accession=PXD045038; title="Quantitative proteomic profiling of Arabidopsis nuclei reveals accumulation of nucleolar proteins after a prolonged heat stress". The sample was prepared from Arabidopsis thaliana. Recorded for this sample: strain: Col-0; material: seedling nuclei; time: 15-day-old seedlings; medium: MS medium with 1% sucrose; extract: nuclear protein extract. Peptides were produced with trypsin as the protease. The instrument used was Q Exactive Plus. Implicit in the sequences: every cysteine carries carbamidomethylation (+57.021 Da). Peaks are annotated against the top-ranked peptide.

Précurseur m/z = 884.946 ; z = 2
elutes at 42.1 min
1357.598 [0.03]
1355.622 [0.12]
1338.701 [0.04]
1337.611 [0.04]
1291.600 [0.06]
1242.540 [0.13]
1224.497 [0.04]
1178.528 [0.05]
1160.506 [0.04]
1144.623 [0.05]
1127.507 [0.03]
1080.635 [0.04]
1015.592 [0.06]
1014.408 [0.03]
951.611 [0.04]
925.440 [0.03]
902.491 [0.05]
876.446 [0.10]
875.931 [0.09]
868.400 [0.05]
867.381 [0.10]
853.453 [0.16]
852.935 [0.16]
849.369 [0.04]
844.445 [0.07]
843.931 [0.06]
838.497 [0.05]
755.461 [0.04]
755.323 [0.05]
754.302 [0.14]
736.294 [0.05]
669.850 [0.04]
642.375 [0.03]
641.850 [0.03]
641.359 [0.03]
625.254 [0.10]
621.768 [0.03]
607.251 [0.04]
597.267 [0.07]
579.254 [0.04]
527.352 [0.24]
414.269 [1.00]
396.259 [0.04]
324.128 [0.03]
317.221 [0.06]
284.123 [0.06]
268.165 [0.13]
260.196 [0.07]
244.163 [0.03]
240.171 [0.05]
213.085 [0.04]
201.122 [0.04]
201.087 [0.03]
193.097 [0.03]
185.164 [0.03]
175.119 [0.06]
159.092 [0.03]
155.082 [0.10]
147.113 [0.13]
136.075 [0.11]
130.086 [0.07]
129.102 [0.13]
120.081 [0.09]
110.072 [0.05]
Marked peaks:
- y(1), 147.11
- y(2), 260.20
- y(3), 317.22
- y(4), 414.27
- y(5), 527.35
- y(6), 642.38
- y(7), 755.46
- y(8), 902.49
- y(9), 1015.59
- y(10), 1144.62
- y(11)++, 641.36
- y(12), 1338.70
- y(12)++, 669.85
- b(6), 625.25
- b(7), 754.30
- b(8), 867.38
- b(9), 1014.41
- b(10), 1127.51
- b(11), 1242.54
- b(11)++, 621.77
- b(12), 1355.62
- y(1)-H2O, 129.10
- y(1)-NH3, 130.09
- y(4)-H2O, 396.26
- y(8)-CH4SO, 838.50
- b(2)-H2O, 213.09
- b(3)-H2O, 284.12
- b(6)-H2O, 607.25
- b(7)-H2O, 736.29
- b(8)-H2O, 849.37
- b(11)-CH4SO, 1178.53
- b(11)-H2O, 1224.50
- b(12)-H2O, 1337.61
- prec-CH4SO++, 852.94
- prec-H2O++, 875.93
- prec-NH3++, 876.45
- int. PG, 155.08
- int. AE, 201.09
- int. IPG, 268.17
- int. EGH, 324.13
- imm(H), 110.07
Proposed sequence: ETAEGHEIM(+15.99)LDIPGLK (confidence 0.99)
Mods: oxidation on M9; Molecular formula: C76H125N19O27S; Monoisotopic mass: 1767.8713 Da; Share of listed intensity explained: 76%; Backbone bonds with an ion: 12 of 15; Precursor neutral mass: 1767.877 Da; Order not fixed by the main ion series: E1-E4